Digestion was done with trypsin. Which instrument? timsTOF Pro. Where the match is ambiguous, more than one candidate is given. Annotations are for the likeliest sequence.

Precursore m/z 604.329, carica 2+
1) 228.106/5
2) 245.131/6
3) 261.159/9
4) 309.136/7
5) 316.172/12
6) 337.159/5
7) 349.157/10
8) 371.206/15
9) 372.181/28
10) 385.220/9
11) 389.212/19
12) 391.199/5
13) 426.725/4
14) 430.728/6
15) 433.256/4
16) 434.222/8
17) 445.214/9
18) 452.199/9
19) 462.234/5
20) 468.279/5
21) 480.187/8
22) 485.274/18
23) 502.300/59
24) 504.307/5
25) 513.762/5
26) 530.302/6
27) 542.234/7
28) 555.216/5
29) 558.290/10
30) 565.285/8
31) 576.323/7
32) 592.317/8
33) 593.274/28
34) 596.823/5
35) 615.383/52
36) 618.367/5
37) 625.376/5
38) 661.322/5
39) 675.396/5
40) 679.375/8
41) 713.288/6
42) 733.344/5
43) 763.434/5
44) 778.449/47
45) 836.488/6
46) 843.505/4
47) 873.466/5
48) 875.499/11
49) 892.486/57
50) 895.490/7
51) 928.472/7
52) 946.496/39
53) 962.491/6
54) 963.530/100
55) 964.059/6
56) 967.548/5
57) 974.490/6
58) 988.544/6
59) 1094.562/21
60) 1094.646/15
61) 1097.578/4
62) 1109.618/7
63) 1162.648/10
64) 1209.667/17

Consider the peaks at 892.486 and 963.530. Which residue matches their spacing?
The residue matching the gap of 71.044 is alanine (A), residue mass 71.037.

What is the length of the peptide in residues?
The peptide is 10 residues long.

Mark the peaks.
y8+ (963.530), y4+ (502.300), y7+ (892.486), y5+ (615.383), y6+ (778.449), y8-NH3+ (946.496), y3-NH3+ (372.181), b5+ (593.274), y9+ (1094.562), y3+ (389.212), y4-NH3+ (485.274), y3-H2O+ (371.206), b3+ (316.172), y2+ (261.159), a5+ (565.285), b2+ (245.131), internal ANYI (462.234), internal NYI (391.199)

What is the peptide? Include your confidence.
- LMANYILQNK | firm

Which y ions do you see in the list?
y2, y3, y4, y5, y6, y7, y8 and y9.

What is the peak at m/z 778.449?
The ion at m/z 778.449 is y6+, corresponding to the last 6 residues (YILQNK), charge 1+.